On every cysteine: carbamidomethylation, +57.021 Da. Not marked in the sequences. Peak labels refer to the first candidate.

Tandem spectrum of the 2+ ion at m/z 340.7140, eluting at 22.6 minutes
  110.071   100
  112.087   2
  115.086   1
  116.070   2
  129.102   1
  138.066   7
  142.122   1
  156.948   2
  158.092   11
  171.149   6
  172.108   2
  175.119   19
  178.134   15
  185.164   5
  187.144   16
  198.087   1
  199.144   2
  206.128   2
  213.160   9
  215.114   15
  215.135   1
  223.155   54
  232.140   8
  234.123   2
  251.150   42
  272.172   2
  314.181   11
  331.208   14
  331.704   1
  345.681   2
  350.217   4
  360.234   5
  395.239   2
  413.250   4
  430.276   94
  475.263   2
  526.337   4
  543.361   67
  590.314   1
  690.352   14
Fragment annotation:
m/z 175.12: y1
m/z 232.14: y2
m/z 331.21: y3
m/z 430.28: y4
m/z 543.36: y5
m/z 251.15: b2
m/z 350.22: b3
m/z 158.09: y1-NH3
m/z 215.11: y2-NH3
m/z 314.18: y3-NH3
m/z 413.25: y4-NH3
m/z 526.34: y5-NH3
m/z 223.16: a2
m/z 331.70: precursor-H2O++
m/z 171.15: int(VV-CO)
m/z 185.16: int(LV-CO)
m/z 199.14: int(VV)
m/z 213.16: int(LV)
m/z 110.07: imm H
m/z 112.09: imm R-NH3
Hits:
  HLVVGR: high, 99%
PTMs: none
Theoretical neutral mass: 679.4129 Da
Share of listed intensity explained: 85%
Bond coverage: 5 of 5
From protein: Beta-1,4-galactosyltransferase 4 (B4GALT4, O60513)
Protein positions: 214-219
Protein's organism: Homo sapiens
Observed mass: 679.413 Da
Order not shown by the fragments: none

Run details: The sample was taken from Homo sapiens. Digestion enzyme: trypsin. Fragmentation used: HCD.